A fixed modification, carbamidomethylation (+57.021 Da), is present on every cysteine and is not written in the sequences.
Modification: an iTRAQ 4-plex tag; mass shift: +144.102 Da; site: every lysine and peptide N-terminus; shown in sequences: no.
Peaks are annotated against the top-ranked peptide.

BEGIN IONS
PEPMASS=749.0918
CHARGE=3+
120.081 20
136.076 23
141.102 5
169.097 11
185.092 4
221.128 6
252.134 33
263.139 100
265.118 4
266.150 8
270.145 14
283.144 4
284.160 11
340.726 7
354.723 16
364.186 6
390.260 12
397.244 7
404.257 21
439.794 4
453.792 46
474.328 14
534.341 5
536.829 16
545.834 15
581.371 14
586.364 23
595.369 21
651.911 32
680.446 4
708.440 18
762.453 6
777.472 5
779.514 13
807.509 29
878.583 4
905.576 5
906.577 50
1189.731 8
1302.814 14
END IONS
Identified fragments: 263.139: y2+ +PF | 364.186: y3+ +T | 474.328: b2+ +GK | 708.440: b4+ +PH | 354.723: b4++ | 807.509: b5+ +V | 404.257: b5++ | 906.577: b6+ +V | 453.792: b6++ | 545.834: b8++ +PS | 1189.731: b9+ +V | 595.369: b9++ | 1302.814: b10+ +L | 651.911: b10++ | 536.829: b8-H2O++ | 586.364: b9-H2O++ | 777.472: b13-H2O++ | 680.446: a4+ | 779.514: a5+ | 878.583: a6+ | 141.102: int PA-CO | 169.097: int PA | 185.092: int PS | 252.134: int PAT-H2O | 265.118: int YT | 266.150: int VPS-H2O | 270.145: int PAT | 284.160: int VPS | 397.244: int PSVL | 120.081: immonium F | 136.076: immonium Y
Assignment: GKPHVVPSVLPATFYTPF
Certainty: firm
Alternatives: -
Backbone bonds with an ion: 9 of 17
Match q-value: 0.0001

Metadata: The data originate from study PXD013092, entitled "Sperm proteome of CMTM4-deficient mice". The sample was obtained from Mus musculus. Sample details: material: sperm; itraq mix: Cmtm4 knockout and wild type. Enzyme used for proteolysis: trypsin. MS/MS acquired on Q Exactive.